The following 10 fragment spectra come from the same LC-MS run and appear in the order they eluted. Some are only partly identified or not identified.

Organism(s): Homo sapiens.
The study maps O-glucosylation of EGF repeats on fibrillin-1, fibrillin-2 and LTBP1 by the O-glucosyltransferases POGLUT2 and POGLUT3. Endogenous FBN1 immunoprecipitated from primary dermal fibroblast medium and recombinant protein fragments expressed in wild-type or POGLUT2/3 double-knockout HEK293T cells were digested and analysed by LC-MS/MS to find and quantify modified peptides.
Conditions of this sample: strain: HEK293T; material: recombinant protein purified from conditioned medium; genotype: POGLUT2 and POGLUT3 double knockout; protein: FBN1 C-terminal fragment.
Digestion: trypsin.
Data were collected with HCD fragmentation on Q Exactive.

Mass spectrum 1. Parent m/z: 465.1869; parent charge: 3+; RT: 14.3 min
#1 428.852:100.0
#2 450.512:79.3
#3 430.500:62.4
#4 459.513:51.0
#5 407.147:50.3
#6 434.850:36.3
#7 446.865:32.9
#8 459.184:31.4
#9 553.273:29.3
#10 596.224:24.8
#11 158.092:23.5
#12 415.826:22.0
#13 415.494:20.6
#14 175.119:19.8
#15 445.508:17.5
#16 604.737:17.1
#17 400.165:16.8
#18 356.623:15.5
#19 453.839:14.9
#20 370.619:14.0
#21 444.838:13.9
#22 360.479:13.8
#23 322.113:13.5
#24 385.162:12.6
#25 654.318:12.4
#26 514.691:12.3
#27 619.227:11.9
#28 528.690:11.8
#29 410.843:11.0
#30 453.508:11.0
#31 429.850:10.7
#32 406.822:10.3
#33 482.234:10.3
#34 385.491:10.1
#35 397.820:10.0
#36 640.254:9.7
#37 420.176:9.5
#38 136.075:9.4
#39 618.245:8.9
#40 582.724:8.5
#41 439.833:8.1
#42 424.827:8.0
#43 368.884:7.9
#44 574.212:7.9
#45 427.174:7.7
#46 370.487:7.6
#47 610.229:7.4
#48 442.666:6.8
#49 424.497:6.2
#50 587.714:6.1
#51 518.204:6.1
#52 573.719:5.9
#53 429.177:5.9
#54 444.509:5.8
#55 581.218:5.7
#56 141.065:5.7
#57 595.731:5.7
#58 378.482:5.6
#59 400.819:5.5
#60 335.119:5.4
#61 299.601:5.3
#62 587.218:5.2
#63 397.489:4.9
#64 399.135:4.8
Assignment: NAEC[+57.0215]INTAGSYR + a calcium ion in place of two protons (+37.947 Da) (site open) - 90%
Fragment ions:
136.075 → Imm-Y
158.092 → a2
175.119 → y1
427.174 → y11^3
459.184 → precursor-18^3
459.513 → precursor-17^3
482.234 → y4
553.273 → y5
595.731 → y10-18^2
596.224 → y10-17^2
604.737 → y10^2
640.254 → y11^2
654.318 → y6

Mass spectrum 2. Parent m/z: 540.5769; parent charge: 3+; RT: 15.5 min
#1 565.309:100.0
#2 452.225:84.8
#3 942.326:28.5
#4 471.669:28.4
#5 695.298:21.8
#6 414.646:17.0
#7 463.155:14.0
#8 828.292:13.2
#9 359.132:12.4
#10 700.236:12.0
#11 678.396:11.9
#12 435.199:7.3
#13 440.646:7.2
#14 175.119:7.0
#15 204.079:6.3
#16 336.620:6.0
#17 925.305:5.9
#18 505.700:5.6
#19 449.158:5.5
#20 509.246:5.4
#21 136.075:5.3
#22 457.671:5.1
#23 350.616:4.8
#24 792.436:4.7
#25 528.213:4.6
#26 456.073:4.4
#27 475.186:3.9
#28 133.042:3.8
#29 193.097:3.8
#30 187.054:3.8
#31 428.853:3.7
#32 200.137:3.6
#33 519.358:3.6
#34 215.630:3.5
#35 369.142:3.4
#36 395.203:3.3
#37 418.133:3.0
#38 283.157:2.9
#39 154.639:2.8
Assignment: [+57.0215]-C[+57.0215]QHGC[+57.0215]QNIIGGYR - 25%; or [+57.0215]-C[+57.0215]QHGC[+57.0215]QNILGGYR - 25%; or C[+57.0215]QH[+57.0215]GC[+57.0215]QNIIGGYR - 20%; or something unlisted - 30%
Fragment ions for the leading candidate:
133.042 → Imm-C(cam)
136.075 → Imm-Y
175.119 → y1
283.157 → y5^2
350.616 → b5^2
395.203 → y3
414.646 → b6^2
435.199 → y4-17
452.225 → y4
463.155 → b7-17^2
471.669 → b7^2
528.213 → b8^2
565.309 → y5
678.396 → y6
700.236 → b5
792.436 → y7
828.292 → b6
925.305 → b7-17
942.326 → b7

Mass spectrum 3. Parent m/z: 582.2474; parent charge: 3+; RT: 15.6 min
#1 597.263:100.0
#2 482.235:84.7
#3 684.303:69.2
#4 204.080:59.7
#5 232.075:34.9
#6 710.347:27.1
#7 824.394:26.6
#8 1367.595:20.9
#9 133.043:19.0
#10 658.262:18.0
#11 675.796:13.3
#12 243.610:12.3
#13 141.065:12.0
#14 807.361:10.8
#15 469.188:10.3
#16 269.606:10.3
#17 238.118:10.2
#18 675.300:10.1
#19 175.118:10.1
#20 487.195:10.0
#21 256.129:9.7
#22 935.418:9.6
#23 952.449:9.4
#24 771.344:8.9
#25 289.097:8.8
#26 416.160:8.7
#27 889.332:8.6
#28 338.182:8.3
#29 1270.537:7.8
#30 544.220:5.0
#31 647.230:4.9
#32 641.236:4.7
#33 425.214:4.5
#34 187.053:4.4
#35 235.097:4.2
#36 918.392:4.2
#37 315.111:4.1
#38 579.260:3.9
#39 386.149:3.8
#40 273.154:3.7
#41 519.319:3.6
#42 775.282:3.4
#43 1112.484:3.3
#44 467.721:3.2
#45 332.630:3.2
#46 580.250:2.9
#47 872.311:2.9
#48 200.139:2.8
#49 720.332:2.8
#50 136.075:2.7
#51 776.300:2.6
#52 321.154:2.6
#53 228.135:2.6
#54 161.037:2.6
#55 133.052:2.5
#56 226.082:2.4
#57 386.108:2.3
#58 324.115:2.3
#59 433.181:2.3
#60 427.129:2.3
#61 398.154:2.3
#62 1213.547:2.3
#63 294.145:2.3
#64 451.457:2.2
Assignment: no peptide assigned

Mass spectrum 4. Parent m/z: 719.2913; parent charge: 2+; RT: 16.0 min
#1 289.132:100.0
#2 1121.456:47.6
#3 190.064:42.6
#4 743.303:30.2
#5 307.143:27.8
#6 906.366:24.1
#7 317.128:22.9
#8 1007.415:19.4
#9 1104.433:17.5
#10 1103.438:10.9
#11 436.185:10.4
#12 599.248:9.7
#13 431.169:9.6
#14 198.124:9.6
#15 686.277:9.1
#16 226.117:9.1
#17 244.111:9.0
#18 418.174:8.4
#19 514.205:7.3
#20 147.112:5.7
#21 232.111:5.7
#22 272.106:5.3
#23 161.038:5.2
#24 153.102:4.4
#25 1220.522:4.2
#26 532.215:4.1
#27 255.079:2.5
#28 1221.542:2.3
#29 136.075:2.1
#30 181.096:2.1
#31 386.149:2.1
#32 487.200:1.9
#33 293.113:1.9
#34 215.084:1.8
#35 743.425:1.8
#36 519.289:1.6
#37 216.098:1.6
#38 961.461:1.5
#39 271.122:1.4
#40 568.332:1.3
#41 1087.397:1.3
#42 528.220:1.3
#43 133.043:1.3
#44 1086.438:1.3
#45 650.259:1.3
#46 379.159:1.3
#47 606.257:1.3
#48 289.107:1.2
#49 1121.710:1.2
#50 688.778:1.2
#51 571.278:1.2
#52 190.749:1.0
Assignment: [+57.0215]-C[+57.0215]VNTYGSYEC[+57.0215]K - 75%; or something unlisted - 25%
Fragment ions:
133.043 → Imm-C(cam)
136.075 → Imm-Y
147.112 → y1
190.064 → a1
216.098 → NT internal
289.132 → a2
293.113 → YE internal
307.143 → y2
317.128 → b2
379.159 → NTY internal
418.174 → y3-18
431.169 → b3
436.185 → y3
514.205 → b4-18
532.215 → b4
599.248 → y4
686.277 → y5
743.303 → y6
906.366 → y7
1007.415 → y8
1103.438 → y9-18
1104.433 → y9-17
1121.456 → y9
1220.522 → y10

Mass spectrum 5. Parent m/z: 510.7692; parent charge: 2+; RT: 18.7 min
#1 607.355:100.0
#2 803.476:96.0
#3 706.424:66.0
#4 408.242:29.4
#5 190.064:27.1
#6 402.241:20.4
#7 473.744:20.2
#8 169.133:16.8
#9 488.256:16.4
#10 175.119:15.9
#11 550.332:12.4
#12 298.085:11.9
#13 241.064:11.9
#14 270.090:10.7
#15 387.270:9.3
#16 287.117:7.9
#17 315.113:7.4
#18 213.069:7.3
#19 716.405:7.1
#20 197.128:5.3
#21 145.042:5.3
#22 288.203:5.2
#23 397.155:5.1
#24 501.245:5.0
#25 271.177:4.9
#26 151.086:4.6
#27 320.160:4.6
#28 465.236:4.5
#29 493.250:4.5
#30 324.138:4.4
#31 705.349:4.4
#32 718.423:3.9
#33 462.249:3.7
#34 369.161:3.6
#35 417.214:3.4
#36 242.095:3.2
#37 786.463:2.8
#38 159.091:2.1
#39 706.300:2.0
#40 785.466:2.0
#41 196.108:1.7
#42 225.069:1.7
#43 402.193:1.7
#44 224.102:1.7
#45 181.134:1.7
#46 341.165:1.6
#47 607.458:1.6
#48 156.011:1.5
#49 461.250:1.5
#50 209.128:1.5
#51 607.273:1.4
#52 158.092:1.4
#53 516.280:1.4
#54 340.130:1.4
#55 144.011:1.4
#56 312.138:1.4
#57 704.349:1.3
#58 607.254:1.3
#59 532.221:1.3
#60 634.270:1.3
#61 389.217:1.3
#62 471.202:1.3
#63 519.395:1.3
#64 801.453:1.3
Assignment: [+57.0215]-C[+57.0215]PVGYVLR - 90%
Fragment ions:
158.092 → y1-17
169.133 → PV-28 internal
175.119 → y1
190.064 → a1
197.128 → PV internal
271.177 → y2-17
287.117 → a2
288.203 → y2
315.113 → b2
320.160 → VGY internal
387.270 → y3
402.241 → y7^2
417.214 → PVGY internal
471.202 → b4
516.280 → PVGYV internal
550.332 → y4
607.355 → y5
634.270 → b5
706.424 → y6
803.476 → y7

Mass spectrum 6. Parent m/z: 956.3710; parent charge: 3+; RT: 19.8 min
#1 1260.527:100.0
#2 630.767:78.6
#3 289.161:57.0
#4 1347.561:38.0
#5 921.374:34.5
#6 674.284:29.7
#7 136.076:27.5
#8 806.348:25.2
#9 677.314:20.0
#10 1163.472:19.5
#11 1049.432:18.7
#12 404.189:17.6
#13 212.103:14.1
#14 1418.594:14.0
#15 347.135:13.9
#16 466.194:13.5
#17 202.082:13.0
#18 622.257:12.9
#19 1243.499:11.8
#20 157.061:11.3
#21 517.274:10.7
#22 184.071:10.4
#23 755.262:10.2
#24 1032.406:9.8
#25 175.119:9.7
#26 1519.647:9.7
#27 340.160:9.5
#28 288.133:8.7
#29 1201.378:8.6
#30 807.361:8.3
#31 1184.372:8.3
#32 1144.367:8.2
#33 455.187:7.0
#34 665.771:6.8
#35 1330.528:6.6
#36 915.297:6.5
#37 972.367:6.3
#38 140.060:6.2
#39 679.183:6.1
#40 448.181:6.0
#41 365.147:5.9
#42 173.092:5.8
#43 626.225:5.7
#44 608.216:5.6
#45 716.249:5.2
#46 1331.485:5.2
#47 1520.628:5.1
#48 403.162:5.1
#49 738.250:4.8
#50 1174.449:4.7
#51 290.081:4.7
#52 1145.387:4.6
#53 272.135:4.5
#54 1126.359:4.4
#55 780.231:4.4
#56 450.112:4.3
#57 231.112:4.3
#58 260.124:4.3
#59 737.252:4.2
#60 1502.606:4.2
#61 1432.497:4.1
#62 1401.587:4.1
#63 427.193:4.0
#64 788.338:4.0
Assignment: [+57.0215]-GSYTC[+57.0215]EC[+57.0215]NDGFTASPNQDEC[+57.0215]LDNR - 70%; or something unlisted - 30%
Fragment ions:
136.076 → Imm-Y
173.092 → TA internal
175.119 → y1
184.071 → b2-18
202.082 → b2
212.103 → PN internal
260.124 → TAS internal
272.135 → y2-17
289.161 → y2
290.081 → C[+57.0215]E internal
340.160 → PNQ internal
347.135 → b3-18
365.147 → b3
403.162 → EC[+57.0215]L internal
404.189 → y3
427.193 → SPNQ internal
448.181 → b4-18
450.112 → C[+57.0215]EC[+57.0215] internal
455.187 → PNQD internal
466.194 → b4
517.274 → y4
608.216 → b5-18
622.257 → y10-17^2
626.225 → b5
630.767 → y10^2
665.771 → y11-17^2
674.284 → y11^2
737.252 → b6-18
755.262 → b6
788.338 → y6-18
806.348 → y6
915.297 → b7
921.374 → y7
1032.406 → y8-17
1049.432 → y8
1126.359 → b9-18
1144.367 → b9
1163.472 → y9
1184.372 → b10-17
1243.499 → y10-17
1260.527 → y10
1330.528 → y11-17
1347.561 → y11
1418.594 → y12
1502.606 → y13-17
1519.647 → y13

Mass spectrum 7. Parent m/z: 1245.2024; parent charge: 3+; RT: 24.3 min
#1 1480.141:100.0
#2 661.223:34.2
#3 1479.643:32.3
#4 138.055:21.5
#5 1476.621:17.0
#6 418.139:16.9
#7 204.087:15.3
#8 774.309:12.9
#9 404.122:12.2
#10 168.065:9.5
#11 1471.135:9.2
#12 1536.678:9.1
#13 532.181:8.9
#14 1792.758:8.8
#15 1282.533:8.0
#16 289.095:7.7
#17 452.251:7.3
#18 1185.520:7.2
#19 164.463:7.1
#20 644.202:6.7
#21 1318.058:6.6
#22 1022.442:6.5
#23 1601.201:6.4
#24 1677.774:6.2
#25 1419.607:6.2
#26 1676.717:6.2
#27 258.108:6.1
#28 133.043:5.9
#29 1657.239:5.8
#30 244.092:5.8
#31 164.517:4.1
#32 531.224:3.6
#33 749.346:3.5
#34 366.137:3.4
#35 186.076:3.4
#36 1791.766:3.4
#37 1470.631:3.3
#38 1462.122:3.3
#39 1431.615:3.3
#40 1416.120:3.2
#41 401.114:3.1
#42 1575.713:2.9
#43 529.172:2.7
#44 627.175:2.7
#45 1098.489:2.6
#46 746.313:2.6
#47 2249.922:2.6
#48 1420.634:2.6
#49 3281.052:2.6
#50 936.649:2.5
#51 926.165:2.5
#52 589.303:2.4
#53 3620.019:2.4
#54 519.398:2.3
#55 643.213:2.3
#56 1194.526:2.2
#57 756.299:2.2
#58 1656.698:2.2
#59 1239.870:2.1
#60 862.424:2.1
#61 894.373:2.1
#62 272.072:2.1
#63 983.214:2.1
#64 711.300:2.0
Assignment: NEC[+57.0215]QEIPNIC[+57.0215]SHGQ[+0.9840]C[+57.0215]IDTVGSFYC[+57.0215]LC[+57.0215]HTGFK at M+1 - 90%
Fragment ions:
133.043 → Imm-C(cam)
244.092 → b2
258.108 → QE internal
289.095 → C[+57.0215]Q internal
404.122 → b3
418.139 → EC[+57.0215]Q internal
452.251 → y4
531.224 → C[+57.0215]QEI internal
532.181 → b4
589.303 → y5
643.213 → b5-18
644.202 → b5-17
661.223 → b5
746.313 → a6
749.346 → y6
756.299 → b6-18
774.309 → b6
862.424 → y7
1022.442 → y8
1098.489 → b9
1185.520 → y9
1194.526 → y20^2
1318.058 → y22^2
1419.607 → y11
1431.615 → y24^2
1471.135 → y25-18^2
1476.621 → y12
1480.141 → y25^2
1536.678 → y26^2
1575.713 → y13
1601.201 → y27^2
1656.698 → y28-17^2
1791.766 → y15
1792.758 → y15 13C

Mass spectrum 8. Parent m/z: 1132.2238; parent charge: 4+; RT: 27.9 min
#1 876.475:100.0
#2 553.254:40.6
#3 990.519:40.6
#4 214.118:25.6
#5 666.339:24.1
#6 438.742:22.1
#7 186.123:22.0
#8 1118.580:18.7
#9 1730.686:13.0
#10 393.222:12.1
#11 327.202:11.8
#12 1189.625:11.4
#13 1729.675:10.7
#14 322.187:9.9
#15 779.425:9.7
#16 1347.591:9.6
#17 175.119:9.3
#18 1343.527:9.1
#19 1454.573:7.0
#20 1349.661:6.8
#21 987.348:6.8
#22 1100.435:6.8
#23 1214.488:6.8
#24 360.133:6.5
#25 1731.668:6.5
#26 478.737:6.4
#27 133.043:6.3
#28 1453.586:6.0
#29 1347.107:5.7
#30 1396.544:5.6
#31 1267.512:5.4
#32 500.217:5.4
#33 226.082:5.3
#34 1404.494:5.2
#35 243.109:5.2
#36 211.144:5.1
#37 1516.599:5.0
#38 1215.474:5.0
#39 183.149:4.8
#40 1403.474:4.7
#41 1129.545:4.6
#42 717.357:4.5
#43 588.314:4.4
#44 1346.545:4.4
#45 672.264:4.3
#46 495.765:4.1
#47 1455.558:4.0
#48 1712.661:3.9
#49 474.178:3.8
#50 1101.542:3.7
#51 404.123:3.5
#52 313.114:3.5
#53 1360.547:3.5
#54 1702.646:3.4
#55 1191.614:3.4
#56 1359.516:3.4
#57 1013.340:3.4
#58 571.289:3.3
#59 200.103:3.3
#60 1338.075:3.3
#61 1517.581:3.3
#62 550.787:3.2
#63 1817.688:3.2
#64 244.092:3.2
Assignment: unknown

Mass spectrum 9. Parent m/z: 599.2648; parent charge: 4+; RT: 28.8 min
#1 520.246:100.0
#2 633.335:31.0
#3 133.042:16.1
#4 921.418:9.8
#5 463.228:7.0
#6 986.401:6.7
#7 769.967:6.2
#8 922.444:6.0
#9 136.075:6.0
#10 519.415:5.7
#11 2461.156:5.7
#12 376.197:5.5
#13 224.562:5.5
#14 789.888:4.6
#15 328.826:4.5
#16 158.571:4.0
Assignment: EGYC[+57.0215]FTEVLQNMC[+57.0215]QIGSSNR at M+1 - 90%
Fragment ions:
133.042 → Imm-C(cam)
136.075 → Imm-Y
376.197 → y3
463.228 → y4
520.246 → y5
633.335 → y6
921.418 → y8
986.401 → b8

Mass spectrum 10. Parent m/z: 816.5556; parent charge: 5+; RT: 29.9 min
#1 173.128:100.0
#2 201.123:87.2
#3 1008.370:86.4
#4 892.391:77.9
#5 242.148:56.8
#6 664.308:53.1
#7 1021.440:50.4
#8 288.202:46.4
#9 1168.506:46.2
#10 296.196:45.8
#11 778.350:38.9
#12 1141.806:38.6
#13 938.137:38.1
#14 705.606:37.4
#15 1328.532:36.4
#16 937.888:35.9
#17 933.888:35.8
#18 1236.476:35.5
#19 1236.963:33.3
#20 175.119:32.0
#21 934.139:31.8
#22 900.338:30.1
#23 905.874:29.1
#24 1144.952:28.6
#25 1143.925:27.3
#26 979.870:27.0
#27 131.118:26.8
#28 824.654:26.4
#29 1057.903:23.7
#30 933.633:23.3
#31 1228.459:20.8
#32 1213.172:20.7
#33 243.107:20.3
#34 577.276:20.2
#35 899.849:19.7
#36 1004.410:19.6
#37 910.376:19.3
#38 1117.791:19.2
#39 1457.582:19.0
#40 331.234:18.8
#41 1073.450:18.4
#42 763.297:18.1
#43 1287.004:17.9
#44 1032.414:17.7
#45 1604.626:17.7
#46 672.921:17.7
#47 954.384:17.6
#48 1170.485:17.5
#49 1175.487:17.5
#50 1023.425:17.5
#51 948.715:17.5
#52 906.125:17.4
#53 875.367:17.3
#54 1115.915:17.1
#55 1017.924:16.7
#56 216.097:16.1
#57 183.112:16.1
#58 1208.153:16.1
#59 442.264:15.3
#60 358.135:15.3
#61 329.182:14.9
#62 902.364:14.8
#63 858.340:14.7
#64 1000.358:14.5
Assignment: unknown